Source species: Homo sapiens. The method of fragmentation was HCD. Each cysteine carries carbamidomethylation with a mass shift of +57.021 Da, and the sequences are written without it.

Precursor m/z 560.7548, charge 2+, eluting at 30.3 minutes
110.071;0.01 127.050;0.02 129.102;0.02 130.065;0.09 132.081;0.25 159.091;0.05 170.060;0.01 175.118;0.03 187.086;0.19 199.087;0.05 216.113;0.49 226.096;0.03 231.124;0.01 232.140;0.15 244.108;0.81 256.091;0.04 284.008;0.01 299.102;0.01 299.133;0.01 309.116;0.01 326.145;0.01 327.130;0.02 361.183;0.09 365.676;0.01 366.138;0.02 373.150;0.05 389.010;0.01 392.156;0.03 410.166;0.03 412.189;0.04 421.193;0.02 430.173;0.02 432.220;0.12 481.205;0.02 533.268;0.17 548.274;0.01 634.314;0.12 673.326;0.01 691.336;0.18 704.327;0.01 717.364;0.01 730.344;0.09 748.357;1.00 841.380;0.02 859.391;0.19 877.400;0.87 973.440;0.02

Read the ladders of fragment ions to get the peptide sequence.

Taking the precursor at m/z 560.7548 with its charge of 2+, we get a neutral mass of 1119.495 Da.

From the C-terminus, the y series, with water plus one proton (19.018) as its origin:
y1 175.118: +156.100 = R
y2 232.140: +57.022 = G
y3 361.183: +129.043 = E
y4 432.220: +71.037 = A
y5 533.268: +101.048 = T
y6 634.314: +101.046 = T
y7 691.336: +57.022 = G
y8 748.357: +57.021 = G
y9 877.400: +129.043 = E
From the final y ion to the full peptide (MH+): 243.10 = a gap (could be D + K, or D + Q, or E + N, or G + W, in either order)

b ladder (N-terminus first), start = proton (1.007):
b2 244.108: +243.101 = a gap (could be D + Q, or E + N, or G + W, in either order)
b3 373.150: +129.042 = E
b4 430.173: +57.023 = G

Putting the steps together: (243.101 Da)EGGTTAEGR. This is not a full sequence.

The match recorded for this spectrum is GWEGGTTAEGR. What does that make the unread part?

243.101 = GW (calculated 243.101)
Calculated mass 1119.495 Da; observed 1119.495 Da.

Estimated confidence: 99%
Peak identities: 159.091 = imm W, 175.118 = y1, 216.113 = a2, 226.096 = b2-H2O, 232.140 = y2, 244.108 = b2, 361.183 = y3, 365.676 = y8-H2O^2, 373.150 = b3, 430.173 = b4, 432.220 = y4, 533.268 = y5, 634.314 = y6, 673.326 = y7-H2O, 691.336 = y7, 730.344 = y8-H2O, 748.357 = y8, 859.391 = y9-H2O, 877.400 = y9